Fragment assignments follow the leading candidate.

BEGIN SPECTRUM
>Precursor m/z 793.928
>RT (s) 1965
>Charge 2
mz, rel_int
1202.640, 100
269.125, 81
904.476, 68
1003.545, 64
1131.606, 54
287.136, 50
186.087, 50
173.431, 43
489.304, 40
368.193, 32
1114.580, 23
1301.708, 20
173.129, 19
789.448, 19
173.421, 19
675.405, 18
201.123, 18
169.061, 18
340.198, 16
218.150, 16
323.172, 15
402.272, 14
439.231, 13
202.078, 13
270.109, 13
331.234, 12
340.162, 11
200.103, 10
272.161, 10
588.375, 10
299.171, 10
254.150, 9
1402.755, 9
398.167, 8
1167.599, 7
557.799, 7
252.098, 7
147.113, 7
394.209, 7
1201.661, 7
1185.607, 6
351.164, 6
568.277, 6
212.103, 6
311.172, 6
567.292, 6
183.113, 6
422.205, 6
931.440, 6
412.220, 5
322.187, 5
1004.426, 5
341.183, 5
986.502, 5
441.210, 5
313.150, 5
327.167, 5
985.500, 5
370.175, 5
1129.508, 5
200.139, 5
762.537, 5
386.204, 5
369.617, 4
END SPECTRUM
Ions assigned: 147.113 y1 | 218.150 y2 | 331.234 y3 | 402.272 y4 | 489.304 y5 | 588.375 y6 | 675.405 y7 | 789.448 y8 | 1201.661 y12 | 186.087 b2 | 287.136 b3 | 386.204 b4 | 200.139 y2-18 | 201.123 y2-17 | 169.061 b2-17 | 269.125 b3-18 | 270.109 b3-17 | 368.193 b4-18 | 439.231 b5-18 | 567.292 b6-18 | 568.277 b6-17 | 200.103 int AQ | 254.150 int TVA-18 | 272.161 int TVA | 299.171 int VAQ
Top hit: GQTVAQVNNSVSALAK (confidence 99%)
Chemical formula: C66H115N21O24
Monoisotopic mass: 1585.8424 Da
Explained intensity: 44%
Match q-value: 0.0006
Stretches of unproven order: G1-Q2, A5-N8

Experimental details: Peptides were produced with trypsin as the protease. Fragmentation by HCD; spectra measured on Orbitrap Fusion.